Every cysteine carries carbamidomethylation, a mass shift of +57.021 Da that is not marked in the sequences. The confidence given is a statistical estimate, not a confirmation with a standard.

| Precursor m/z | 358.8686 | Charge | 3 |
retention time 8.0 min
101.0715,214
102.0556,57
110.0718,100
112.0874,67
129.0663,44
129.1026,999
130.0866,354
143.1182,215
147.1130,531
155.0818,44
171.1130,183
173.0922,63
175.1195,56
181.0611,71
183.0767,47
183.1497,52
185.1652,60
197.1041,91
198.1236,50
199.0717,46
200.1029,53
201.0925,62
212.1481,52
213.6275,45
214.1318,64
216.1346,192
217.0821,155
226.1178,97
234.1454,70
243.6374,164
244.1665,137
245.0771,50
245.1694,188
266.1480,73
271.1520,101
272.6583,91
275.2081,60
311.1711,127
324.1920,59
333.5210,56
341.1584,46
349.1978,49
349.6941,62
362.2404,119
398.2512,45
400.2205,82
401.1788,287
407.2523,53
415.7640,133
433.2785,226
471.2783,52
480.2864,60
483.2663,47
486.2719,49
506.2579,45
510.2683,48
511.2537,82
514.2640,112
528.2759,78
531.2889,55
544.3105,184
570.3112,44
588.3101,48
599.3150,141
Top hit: DERIQASKK
How sure: firm, 99%
Modified residues: none; Molecular formula: C44H79N15O16; Monoisotopic mass: 1073.5829 Da; Backbone bonds with an ion: 8 of 8; Source protein: 6-phosphogluconate dehydrogenase, decarboxylating (PGD, P52209); Residues: 295-303; Neutral mass: 1073.584 Da; Stretches of unproven order: none
Assignments: y1 (147.1130); y2 (275.2081); y3 (362.2404); y4 (433.2785); y7²⁺ (415.7640); y8²⁺ (480.2864); b2 (245.0771); b3 (401.1788); b3²⁺ (201.0925); b4 (514.2640); y1-H2O (129.1026); y1-NH3 (130.0866); y5-NH3 (544.3105); y5-NH3²⁺ (272.6583); y7-NH3²⁺ (407.2523); y8-H2O²⁺ (471.2783); a2 (217.0821); internal RIQ (398.2512); internal IQAS (400.2205); imm(Q) (101.0715); imm(E) (102.0556); imm(R-NH3) (112.0874)

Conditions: organism=Homo sapiens. Sample details: method: Q Exactive, LC-MS/MS. Enzyme used for proteolysis: trypsin. Fragmentation by HCD.